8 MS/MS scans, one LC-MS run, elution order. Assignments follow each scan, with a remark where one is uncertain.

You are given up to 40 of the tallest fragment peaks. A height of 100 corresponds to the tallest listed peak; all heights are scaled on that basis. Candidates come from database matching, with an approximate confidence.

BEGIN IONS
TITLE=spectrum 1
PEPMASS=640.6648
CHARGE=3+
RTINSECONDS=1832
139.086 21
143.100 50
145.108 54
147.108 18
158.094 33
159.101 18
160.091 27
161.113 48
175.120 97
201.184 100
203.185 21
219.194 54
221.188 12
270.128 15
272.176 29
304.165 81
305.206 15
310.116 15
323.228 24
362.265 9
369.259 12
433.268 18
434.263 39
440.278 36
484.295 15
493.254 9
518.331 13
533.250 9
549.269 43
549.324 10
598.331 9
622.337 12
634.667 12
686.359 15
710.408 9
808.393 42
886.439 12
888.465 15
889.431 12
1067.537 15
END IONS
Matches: no peptide assigned
Measured neutral mass: 1918.973 Da

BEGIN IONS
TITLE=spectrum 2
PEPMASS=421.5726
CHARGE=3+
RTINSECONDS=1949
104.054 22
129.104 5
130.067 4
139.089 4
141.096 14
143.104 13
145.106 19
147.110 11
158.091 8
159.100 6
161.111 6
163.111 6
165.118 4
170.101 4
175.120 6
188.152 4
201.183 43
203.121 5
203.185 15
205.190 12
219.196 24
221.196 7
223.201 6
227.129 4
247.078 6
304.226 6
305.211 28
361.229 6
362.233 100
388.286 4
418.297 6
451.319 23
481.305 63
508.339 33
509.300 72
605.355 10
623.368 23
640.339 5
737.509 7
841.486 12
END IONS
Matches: no peptide assigned
Measured neutral mass: 1261.696 Da

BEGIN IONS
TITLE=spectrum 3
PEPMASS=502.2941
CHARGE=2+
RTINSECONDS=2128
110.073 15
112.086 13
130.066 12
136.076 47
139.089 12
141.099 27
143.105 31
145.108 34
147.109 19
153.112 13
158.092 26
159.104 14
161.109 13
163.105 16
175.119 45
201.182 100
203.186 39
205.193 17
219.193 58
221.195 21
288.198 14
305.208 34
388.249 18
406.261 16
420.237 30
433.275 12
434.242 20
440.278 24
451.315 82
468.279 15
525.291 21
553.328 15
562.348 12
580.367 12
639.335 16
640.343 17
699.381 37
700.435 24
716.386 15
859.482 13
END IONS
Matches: not identified
Measured neutral mass: 1002.574 Da

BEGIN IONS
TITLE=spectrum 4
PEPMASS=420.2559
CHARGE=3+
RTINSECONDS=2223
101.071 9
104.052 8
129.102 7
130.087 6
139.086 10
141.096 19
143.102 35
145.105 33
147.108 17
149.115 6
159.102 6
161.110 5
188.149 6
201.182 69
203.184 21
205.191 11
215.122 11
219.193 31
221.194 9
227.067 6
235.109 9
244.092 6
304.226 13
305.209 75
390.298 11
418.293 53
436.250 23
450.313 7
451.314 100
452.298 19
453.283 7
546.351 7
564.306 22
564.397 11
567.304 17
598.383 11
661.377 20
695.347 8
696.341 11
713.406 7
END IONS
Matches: unidentified
Measured neutral mass: 1257.746 Da

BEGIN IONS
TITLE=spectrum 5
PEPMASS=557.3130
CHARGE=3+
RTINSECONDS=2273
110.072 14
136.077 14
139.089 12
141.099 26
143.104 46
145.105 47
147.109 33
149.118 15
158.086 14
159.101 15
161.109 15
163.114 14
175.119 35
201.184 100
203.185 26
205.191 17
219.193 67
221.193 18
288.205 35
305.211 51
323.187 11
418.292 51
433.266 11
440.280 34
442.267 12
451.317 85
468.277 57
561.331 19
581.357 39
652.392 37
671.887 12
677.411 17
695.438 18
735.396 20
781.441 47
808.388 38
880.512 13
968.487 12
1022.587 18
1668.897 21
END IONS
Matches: no reliable match
Measured neutral mass: 1668.917 Da

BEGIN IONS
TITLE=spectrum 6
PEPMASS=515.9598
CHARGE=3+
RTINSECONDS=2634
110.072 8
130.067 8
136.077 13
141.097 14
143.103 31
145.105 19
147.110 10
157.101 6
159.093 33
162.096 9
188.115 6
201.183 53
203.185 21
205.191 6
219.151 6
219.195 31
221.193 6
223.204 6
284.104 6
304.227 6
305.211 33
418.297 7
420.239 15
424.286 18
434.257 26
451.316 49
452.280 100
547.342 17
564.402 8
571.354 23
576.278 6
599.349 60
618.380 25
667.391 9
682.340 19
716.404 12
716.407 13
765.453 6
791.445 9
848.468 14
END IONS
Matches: unknown
Measured neutral mass: 1544.858 Da

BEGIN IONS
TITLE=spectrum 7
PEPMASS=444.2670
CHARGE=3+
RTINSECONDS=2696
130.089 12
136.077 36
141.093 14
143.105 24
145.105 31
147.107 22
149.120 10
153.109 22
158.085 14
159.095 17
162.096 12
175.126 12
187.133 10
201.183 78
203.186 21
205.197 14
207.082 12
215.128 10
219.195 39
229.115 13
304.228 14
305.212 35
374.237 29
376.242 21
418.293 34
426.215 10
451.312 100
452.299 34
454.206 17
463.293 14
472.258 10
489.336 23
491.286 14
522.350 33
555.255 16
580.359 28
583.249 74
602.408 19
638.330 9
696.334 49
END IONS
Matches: none found
Measured neutral mass: 1329.779 Da

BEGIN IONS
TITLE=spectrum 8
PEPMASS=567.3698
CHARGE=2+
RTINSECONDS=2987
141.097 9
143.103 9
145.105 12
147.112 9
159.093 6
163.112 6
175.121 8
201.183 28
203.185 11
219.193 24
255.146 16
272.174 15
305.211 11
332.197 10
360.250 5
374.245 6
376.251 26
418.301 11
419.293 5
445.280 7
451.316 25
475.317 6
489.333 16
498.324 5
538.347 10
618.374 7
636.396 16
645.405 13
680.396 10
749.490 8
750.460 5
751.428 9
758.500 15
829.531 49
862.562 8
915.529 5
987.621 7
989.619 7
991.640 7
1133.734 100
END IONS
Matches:
  [iTRAQ8plex]-ALLFIPR (confidence 55%)
  [iTRAQ8plex]-ALFLIPR (confidence 10%)
  something unlisted (confidence 35%)
The evidence is split between these peptides.
Measured neutral mass: 1132.725 Da
Ions assigned, taking the likeliest candidate:
y1	175.121
y2-NH3	255.146
y2	272.174
internal LLF	374.245
b1	376.251
b2	489.333
y5	645.405
b4	749.490
y6	758.500
b5	862.562
precursor	1133.734

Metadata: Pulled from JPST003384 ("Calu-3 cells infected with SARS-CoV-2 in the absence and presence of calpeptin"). Organism: Homo sapiens. Conditions of this sample: strain: Calu-3; material: cells. Cleavage enzyme: trypsin. The measurements were made on TripleTOF 5600.